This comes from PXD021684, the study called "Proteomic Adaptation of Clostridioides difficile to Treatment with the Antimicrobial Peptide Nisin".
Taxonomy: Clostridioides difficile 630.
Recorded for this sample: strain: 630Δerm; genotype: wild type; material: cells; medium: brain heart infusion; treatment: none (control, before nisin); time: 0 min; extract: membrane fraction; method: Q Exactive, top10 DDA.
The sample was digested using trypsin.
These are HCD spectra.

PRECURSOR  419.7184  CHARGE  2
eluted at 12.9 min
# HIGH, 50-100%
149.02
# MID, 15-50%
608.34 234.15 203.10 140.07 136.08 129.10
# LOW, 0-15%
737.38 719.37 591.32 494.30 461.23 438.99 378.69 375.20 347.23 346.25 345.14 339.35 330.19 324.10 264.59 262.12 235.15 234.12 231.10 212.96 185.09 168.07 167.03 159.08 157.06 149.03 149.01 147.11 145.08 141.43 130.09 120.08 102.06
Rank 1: TENFISK (0.99)
Modified residues: none
Precursor error: -1.2 ppm
Intensity explained: 44%
Cleavages seen: 6 of 6
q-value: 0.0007
Observed mass: 837.422 Da
Matched peaks:
m/z 203.10: a2
m/z 234.15: y2
m/z 608.34: y5
m/z 129.10: y1-H2O
m/z 231.10: b2
m/z 120.08: Imm-F
m/z 147.11: y1
m/z 591.32: y5-NH3
m/z 347.23: y3
m/z 737.38: y6
m/z 494.30: y4
m/z 375.20: internal NFI
m/z 130.09: y1-NH3
m/z 102.06: Imm-E
m/z 719.37: y6-H2O
m/z 345.14: b3